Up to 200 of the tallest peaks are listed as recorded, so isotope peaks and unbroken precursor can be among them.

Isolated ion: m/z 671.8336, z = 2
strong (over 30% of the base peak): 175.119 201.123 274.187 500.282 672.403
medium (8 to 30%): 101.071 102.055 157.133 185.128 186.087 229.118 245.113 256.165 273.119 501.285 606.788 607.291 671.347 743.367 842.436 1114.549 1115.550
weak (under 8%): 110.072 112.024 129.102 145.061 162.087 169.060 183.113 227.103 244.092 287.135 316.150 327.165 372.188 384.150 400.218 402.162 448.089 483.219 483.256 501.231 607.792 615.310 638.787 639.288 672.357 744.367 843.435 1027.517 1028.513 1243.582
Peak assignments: y1 +R at 175.119 | y2 +V at 274.187 | y4 +PE at 500.282 | y5 +D at 615.310 | y6 +Q at 743.367 | y6^2 at 372.188 | y7 +V at 842.436 | y9 +GQ at 1027.517 | y10 +S at 1114.549 | y11 +E at 1243.582 | b2 +VE at 229.118 | b3 +S at 316.150 | b5 +GQ at 501.231 | y4-NH3 at 483.256 | b5-H2O at 483.219 | a2 at 201.123 | int(SG) at 145.061 | int(GQ) at 186.087 | int(PE) at 227.103 | int(QD) at 244.092 | int(SGQ) at 273.119 | int(ESGQ) at 402.162 | imm Q at 101.071 | imm E at 102.055 | y4 M+1 at 501.285 | y6 M+1 at 744.367 | y7 M+1 at 843.435 | y9 M+1 at 1028.513 | y10 M+1 at 1115.550
Peptide matches:
#1 VESGQVQDPEVR (confidence 99%)
Elemental formula: C55H91N17O22 | Calculated monoisotopic mass: 1341.6525 Da | Precursor error: +0.1 ppm | Bond coverage: 9 of 11 | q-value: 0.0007 | Observed mass: 1341.653 Da | Cleavage: one end was not made by the enzyme | Stretches of unproven order: G4-Q5, P9-E10

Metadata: Sample organism: Synechococcus elongatus PCC 7942 = FACHB-805. The sample: strain: PCC 7942; material: isolated thylakoid membranes; genotype: wild type; medium: BG11; treatment: growth light (40 µmol photons m-2 s-1); time: 14 days. Proteolysis was carried out with trypsin. The mass spectrometer used for acquisition was Q Exactive.